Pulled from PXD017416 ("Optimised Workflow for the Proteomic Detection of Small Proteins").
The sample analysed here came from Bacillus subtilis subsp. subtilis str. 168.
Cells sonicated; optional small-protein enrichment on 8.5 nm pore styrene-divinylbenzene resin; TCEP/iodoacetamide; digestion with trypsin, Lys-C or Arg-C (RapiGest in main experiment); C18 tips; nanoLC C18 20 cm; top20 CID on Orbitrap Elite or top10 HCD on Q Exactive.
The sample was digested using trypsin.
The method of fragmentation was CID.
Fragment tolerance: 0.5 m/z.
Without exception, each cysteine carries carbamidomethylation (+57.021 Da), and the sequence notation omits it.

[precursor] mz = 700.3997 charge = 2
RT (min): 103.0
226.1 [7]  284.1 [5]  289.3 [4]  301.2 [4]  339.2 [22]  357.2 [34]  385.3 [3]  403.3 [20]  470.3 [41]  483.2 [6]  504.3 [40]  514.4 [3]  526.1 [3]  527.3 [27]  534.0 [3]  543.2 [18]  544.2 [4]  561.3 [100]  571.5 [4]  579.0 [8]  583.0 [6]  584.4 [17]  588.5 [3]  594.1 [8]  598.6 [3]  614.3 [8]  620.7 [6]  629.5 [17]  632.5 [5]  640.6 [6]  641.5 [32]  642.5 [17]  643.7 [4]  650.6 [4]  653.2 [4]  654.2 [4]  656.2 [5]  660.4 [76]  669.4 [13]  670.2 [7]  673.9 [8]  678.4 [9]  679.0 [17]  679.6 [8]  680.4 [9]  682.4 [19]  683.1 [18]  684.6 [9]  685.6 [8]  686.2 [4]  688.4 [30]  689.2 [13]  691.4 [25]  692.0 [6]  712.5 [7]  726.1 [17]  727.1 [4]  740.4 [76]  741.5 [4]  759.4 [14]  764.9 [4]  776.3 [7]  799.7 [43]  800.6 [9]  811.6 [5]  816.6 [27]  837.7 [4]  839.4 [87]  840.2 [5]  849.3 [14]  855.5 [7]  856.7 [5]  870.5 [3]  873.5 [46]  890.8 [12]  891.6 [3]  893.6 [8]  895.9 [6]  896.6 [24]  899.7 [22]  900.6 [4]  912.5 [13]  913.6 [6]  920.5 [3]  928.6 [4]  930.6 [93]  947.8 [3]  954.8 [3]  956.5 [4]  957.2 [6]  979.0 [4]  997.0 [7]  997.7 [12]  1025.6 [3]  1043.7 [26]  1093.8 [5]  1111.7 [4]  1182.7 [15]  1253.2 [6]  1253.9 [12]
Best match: (carb)-VTIIGGGVVGTNAAK [fairly high]
Molecular formula: C60H106N18O20; Monoisotopic mass: 1398.7831 Da; Mass error: +1.3 ppm; Explained intensity: 65%; Bond coverage: 13 of 14; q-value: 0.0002; From protein: Alanine dehydrogenase (ald, Q08352); Protein positions: 169-183; Taxon: Bacillus subtilis; Precursor neutral mass: 1398.785 Da
Peaks accounted for: {"y3": 289.3, "y4": 403.3, "y5": 504.3, "y6": 561.3, "y7": 660.4, "y8": 759.4, "y9": 816.6, "y10": 873.5, "y11": 930.6, "y12": 1043.7, "y13 2+": 579.0, "y14 2+": 629.5, "b3": 357.2, "b4": 470.3, "b5": 527.3, "b6": 584.4, "b7": 641.5, "b8": 740.4, "b9": 839.4, "b10": 896.6, "b11": 997.7, "b12": 1111.7, "b13": 1182.7, "y4-H2O": 385.3, "y6-H2O": 543.2, "y10-H2O": 855.5, "y11-H2O": 912.5, "y12-H2O": 1025.6, "b3-H2O": 339.2, "a8": 712.5, "parent-H2O 2+": 691.4, "b7 isotope": 642.5, "y10-H2O isotope": 856.7, "y11-H2O isotope": 913.6}